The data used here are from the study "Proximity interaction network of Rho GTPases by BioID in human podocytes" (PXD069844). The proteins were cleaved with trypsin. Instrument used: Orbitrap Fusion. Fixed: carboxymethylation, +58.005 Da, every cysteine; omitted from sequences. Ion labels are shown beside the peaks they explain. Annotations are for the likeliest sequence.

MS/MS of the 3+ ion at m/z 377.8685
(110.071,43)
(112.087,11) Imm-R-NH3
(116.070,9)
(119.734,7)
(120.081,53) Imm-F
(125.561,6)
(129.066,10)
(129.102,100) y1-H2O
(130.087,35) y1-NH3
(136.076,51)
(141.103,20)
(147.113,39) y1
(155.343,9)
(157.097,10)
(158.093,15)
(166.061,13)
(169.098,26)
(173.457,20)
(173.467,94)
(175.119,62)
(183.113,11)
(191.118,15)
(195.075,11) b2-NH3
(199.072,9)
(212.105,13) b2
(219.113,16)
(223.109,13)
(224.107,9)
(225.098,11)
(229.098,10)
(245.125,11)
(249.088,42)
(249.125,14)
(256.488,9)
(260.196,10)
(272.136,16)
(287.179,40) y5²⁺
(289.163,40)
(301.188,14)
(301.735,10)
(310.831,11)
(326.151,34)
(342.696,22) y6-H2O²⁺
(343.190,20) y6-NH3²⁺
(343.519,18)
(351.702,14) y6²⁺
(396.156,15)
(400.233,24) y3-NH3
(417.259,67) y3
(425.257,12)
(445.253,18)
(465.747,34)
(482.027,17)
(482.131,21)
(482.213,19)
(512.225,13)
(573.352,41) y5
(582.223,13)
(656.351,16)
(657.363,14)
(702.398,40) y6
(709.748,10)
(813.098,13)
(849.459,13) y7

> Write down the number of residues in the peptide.
It has 10 residues.

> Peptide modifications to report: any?
No, nothing to report.

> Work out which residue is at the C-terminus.
It is lysine (K).

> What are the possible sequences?
NPAFEGVNRK (99%)